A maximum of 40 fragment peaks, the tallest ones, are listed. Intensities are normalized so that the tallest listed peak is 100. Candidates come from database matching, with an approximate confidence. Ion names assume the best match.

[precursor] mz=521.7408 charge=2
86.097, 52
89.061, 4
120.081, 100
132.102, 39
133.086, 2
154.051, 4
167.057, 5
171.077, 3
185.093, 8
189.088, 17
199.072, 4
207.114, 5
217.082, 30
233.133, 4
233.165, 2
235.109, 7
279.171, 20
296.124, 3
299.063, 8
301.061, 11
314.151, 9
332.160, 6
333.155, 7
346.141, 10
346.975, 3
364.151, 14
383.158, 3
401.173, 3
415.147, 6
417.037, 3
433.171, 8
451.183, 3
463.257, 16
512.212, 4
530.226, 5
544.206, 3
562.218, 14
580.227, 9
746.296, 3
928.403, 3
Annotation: [(132.102, "y1"), (279.171, "y2"), (463.257, "y4"), (217.082, "b2"), (364.151, "b3"), (451.183, "b4"), (580.227, "b5"), (199.072, "b2-H2O"), (346.141, "b3-H2O"), (433.171, "b4-H2O"), (562.218, "b5-H2O"), (746.296, "b7-H2O"), (189.088, "a2"), (185.093, "internal PS"), (207.114, "internal FS-CO"), (235.109, "internal FS"), (314.151, "internal PSF-H2O"), (332.160, "internal PSF"), (86.097, "imm L/I"), (120.081, "imm F")]
Proposed sequence: SEFSEPSFI (99%)
Formula: C48H67N9O17
Intensity explained: 81%
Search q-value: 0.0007
From protein: Protein C-ets-1 (ETS1, P14921)
Residues: 173-181
Species: Homo sapiens
Precursor neutral mass: 1041.467 Da

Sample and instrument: Taxonomy: Homo sapiens. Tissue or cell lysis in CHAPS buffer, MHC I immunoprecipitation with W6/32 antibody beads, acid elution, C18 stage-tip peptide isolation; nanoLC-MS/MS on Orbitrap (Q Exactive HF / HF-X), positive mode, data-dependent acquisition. Sample conditions: extract: MHC class I immunoprecipitated peptides. No protease digestion was performed before the peptides were measured.